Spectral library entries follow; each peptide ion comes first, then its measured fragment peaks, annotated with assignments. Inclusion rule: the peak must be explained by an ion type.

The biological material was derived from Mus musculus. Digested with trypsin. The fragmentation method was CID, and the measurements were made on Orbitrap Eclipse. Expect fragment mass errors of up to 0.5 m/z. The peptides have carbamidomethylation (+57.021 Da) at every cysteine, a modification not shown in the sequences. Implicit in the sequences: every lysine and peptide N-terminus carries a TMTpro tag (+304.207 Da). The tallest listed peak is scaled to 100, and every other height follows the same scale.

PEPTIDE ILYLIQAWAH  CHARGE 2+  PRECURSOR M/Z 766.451
226.9, 42 <y2>
666.2, 38 <a3>
694.5, 70 <b3>
920.7, 42 <b5>
1001.7, 21 <y8>
1119.5, 100 <b7>
1277.7, 25 <a8>
1376.6, 100 <b9>
Posterior probability: 0.99

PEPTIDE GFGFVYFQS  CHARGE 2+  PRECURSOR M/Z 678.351
363.3, 8 <y3-H2O>
381.2, 15 <y3>
538.5, 8 <a3>
544.3, 20 <y4>
669.3, 85 <prec-H2O(2+)>
713.5, 10 <b4>
812.5, 56 <b5>
975.5, 100 <b6>
1122.6, 52 <b7>
Posterior probability: 0.99

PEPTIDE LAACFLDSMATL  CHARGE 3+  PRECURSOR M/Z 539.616
233.1, 13 <y2>
434.3, 42 <b5(2+)>
489.5, 22 <b2>
491.0, 61 <b6(2+)>
520.3, 6 <y9-H2O(2+)>
522.3, 11 <y5>
560.3, 18 <b3>
637.3, 14 <y6>
648.4, 16 <b9-H2O(2+)>
692.9, 55 <b10(2+)>
720.5, 20 <b4>
743.3, 100 <b11(2+)>
867.7, 15 <b5>
897.6, 14 <y8>
Posterior probability: 0.99

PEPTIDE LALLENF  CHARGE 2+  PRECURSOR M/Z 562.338
280.1, 32 <y2>
392.2, 16 <y3-NH3>
409.2, 14 <y3>
418.3, 9 <b1>
489.3, 12 <b2>
505.3, 16 <y4-NH3>
522.2, 14 <y4>
553.3, 49 <prec-H2O(2+)>
602.4, 55 <b3>
635.5, 7 <y5>
715.5, 100 <b4>
716.4, 12 <b4 iso1>
844.6, 95 <b5>
845.5, 7 <b5 iso1>
958.5, 9 <b6>
Posterior probability: 0.99